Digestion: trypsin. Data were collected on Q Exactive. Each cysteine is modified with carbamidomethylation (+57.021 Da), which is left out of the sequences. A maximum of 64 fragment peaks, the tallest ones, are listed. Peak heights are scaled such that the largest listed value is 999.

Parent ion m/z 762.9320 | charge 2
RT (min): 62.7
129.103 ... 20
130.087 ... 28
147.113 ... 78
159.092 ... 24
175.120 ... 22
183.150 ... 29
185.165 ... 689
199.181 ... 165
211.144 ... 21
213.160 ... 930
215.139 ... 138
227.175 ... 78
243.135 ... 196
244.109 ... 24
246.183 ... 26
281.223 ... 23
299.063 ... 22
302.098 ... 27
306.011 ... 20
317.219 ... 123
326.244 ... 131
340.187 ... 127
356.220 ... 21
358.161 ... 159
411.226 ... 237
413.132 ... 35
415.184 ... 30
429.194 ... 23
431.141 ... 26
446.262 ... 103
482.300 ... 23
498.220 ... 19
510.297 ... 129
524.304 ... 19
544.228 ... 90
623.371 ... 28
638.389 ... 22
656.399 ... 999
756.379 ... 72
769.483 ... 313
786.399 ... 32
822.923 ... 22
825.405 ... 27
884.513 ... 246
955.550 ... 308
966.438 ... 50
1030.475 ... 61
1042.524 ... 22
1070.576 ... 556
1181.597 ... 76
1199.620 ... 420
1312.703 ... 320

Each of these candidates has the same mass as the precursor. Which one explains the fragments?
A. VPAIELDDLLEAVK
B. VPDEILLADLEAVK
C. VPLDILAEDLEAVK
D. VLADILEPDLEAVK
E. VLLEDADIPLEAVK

Result: E, VLLEDADIPLEAVK.

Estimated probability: 0.99
Assigned peaks:
| m/z | ion |
|---|---|
| 129.103 | y1-H2O |
| 130.087 | y1-NH3 |
| 147.113 | y1 |
| 183.150 | IP-CO internal |
| 185.165 | a2 |
| 199.181 | LL-CO internal |
| 211.144 | IP internal |
| 213.160 | b2 |
| 215.139 | LE-CO internal |
| 227.175 | LL internal |
| 243.135 | LE internal |
| 246.183 | y2 |
| 302.098 | DAD internal |
| 317.219 | y3 |
| 326.244 | b3 |
| 340.187 | PLE internal |
| 356.220 | LLE internal |
| 358.161 | LED internal |
| 411.226 | PLEA internal |
| 415.184 | DADI internal |
| 431.141 | EDAD internal |
| 446.262 | y4 |
| 510.297 | PLEAV internal |
| 638.389 | y6-H2O |
| 656.399 | y6 |
| 756.379 | b7 |
| 769.483 | y7 |
| 884.513 | y8 |
| 955.550 | y9 |
| 1070.576 | y10 |
| 1199.620 | y11 |
| 1312.703 | y12 |